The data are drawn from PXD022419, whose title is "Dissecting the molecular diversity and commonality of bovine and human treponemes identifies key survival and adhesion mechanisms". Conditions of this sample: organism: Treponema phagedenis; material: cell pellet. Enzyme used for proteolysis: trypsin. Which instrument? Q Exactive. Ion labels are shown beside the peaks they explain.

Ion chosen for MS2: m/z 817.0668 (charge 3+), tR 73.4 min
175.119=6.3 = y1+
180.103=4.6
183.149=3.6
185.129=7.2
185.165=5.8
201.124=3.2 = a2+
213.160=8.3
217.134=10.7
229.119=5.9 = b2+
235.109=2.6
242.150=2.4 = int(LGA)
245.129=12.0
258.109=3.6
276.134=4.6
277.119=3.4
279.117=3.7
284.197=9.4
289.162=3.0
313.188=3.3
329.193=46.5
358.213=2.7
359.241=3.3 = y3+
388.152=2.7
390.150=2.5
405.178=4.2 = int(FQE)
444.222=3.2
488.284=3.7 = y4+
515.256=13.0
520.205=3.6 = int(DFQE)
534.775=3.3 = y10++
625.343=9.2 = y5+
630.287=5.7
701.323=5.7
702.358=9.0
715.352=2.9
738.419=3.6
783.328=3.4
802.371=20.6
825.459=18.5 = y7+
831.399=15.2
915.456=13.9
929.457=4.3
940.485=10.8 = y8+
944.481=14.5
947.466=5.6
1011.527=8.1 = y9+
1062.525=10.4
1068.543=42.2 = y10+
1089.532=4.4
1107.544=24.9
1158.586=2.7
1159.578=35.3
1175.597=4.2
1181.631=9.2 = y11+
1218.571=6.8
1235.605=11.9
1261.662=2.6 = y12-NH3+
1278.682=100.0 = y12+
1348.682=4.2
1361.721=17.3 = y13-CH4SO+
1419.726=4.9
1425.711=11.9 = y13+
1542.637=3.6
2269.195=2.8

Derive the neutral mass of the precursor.
2448.179 Da, from (m/z − 1.00728) × 3.

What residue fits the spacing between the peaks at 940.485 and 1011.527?
The observed gap, 71.042, agrees with the residue mass of alanine (A), 71.037.

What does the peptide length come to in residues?
It has 21 residues.

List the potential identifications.
1. IDFQEFMIM(ox)PLGADSIHEAIR [90%]
2. IDFQEFM(ox)IMPLGADSIHEAIR [10%]
Looks chimeric with: LVALQYIENAVEGGR (2+, m/z 816.44): b2+ = 213.16, b3+ = 284.20, y3+ = 289.16, y7+ = 702.36, y8+ = 831.40, y9+ = 944.48, y10+ = 1107.54, y11+ = 1235.61, y12+ = 1348.68, y13+ = 1419.73